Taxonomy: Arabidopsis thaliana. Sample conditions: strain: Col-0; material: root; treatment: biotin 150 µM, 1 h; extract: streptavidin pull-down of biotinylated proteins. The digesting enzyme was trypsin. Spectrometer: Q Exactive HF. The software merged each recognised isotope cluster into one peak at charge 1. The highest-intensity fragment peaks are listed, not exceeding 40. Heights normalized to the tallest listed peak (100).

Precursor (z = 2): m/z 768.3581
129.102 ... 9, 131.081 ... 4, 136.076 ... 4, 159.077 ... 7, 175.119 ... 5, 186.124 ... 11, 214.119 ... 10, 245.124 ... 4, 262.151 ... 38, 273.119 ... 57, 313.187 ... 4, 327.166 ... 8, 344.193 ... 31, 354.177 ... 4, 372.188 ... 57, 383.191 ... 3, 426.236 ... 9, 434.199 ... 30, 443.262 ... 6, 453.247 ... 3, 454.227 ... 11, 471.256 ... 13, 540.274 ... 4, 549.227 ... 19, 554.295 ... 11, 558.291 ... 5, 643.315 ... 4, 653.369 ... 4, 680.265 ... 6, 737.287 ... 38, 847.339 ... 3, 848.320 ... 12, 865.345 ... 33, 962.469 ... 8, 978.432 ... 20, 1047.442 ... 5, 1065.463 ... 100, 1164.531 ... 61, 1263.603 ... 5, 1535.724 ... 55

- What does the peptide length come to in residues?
  The peptide has 15 residues.

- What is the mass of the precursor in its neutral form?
  1534.702 Da. Working: subtract the proton mass 1.00728 from the m/z, then multiply by 2.

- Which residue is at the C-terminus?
  That is arginine (R).

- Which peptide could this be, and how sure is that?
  {"SANVVSIQGMN[Deamidated]GDSR": "99%"}

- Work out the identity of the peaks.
  175.119 = y1, 262.151 = y2, 434.199 = y4, 549.227 = y5, 680.265 = y6, 737.287 = y7, 865.345 = y8, 978.432 = y9, 1065.463 = y10, 1164.531 = y11, 1263.603 = y12, 159.077 = b2, 273.119 = b3, 372.188 = b4, 471.256 = b5, 558.291 = b6, 847.339 = y8-H2O, 848.320 = y8-NH3, 354.177 = b4-H2O, 453.247 = b5-H2O, 454.227 = b5-NH3, 540.274 = b6-H2O, 131.081 = a2, 245.124 = a3, 344.193 = a4, 443.262 = a5, 186.124 = internal-NV-CO, 214.119 = internal-NV, 313.187 = internal-NVV

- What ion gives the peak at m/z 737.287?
  m/z: 737.287 | Ion: y7 | Description: the last 7 residues (GMNGDSR), charge 1+

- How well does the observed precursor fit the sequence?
  The deviation from the calculated m/z of 768.3596 is -1.9 ppm.

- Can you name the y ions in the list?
  y1, y2, y4, y5, y6, y7, y8, y9, y10, y11 and y12.